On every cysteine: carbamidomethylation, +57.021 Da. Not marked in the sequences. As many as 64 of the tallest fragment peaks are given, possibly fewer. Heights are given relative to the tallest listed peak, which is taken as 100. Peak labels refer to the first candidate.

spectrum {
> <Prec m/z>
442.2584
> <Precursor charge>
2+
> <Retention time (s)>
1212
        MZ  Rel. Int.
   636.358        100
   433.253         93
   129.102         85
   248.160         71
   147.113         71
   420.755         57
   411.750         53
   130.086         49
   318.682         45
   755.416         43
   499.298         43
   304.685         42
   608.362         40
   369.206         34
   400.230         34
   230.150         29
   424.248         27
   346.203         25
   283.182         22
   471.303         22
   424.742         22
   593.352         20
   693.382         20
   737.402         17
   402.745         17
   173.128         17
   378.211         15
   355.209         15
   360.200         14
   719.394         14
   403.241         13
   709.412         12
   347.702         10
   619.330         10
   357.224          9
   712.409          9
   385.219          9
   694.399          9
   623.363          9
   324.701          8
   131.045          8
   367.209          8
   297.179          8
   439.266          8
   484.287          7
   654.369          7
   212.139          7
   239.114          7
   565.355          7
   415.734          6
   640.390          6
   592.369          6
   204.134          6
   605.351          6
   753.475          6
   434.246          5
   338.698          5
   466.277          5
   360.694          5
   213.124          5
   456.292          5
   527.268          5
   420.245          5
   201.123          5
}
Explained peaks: 147.11 y1; 248.16 y2; 385.22 y3; 484.29 y4; 640.39 y5; 753.48 y6; 131.05 b1; 400.23 b3; 499.30 b4; 636.36 b5; 318.68 b5++; 737.40 b6; 369.21 b6++; 129.10 y1-H2O; 130.09 y1-NH3; 230.15 y2-H2O; 367.21 y3-H2O; 466.28 y4-H2O; 623.36 y5-NH3; 619.33 b5-NH3; 719.39 b6-H2O; 360.20 b6-H2O++; 360.69 b6-NH3++; 471.30 a4; 608.36 a5; 709.41 a6; 433.25 parent-H2O++; 239.11 int HT
Suggested sequence: (carb)-SLRVHTK, probable
PTMs: carbamylation on the N-terminus
Calculated monoisotopic mass: 882.5035 Da
Error: -1.5 ppm
Backbone bonds with an ion: 6 of 6
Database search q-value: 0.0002
Protein: 60S ribosomal protein L3 (LOC113506956, A0A7E5WYP5)
Protein's organism: Trichoplusia ni

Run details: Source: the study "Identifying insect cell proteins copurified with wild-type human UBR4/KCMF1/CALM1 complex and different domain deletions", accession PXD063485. Source organism: Trichoplusia ni. The sample: strain: High Five cells; material: purified recombinant human UBR4/KCMF1/CALM1 complex with copurified insect proteins; extract: HisTrap affinity and size-exclusion purification. Proteins were proteolysed with trypsin. Setup: Orbitrap Exploris 480, HCD.